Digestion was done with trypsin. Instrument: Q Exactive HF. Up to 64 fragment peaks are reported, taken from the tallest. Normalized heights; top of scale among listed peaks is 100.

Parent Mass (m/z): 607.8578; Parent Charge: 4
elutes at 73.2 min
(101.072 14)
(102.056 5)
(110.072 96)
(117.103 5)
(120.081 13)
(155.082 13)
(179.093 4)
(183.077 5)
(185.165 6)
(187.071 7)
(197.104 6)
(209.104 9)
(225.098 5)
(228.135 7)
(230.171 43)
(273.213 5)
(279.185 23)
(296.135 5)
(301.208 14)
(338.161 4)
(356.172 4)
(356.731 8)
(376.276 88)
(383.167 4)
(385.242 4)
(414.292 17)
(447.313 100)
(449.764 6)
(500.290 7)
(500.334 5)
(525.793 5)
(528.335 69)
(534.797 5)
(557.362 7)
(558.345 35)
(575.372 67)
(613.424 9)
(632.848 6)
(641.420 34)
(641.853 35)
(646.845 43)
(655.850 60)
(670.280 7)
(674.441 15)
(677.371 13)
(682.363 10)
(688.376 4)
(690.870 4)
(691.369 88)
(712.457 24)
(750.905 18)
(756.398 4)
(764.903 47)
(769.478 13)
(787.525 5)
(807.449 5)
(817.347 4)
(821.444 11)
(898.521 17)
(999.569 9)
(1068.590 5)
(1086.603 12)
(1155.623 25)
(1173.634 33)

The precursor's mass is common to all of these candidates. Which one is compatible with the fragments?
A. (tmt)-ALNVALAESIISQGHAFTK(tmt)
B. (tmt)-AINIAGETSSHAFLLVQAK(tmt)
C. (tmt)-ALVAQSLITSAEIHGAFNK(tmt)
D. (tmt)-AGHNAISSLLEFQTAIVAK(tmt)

(tmt)-AINIAGETSSHAFLLVQAK(tmt), candidate B. Matches (b and y ions) = 4 for A, 19 for B, 4 for C and 3 for D.

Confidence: 0.99
Annotation: immonium Q 101.072; immonium E 102.056; immonium H 110.072; immonium F 120.081; internal-GE 187.071; internal-SH-CO 197.104; internal-HA 209.104; internal-SH 225.098; internal-IN 228.135; tag ion 230.171; a1 273.213; internal-SHA 296.135; b1 301.208; internal-HAF 356.172; y1 376.276; internal-SSHA 383.167; b2 414.292; y2 447.313; b3 528.335; y3-H2O 557.362; y3-NH3 558.345; y3 575.372; a4 613.424; b4 641.420; b11-H2O 2+ 646.845; b11 2+ 655.850; y4 674.441; b12-H2O 2+ 682.363; b12 2+ 691.369; b5 712.457; b13 2+ 764.903; b6 769.478; y5 787.525; b14 2+ 821.444; b7 898.521; b8 999.569; b9-H2O 1068.590; b9 1086.603; b10-H2O 1155.623; b10 1173.634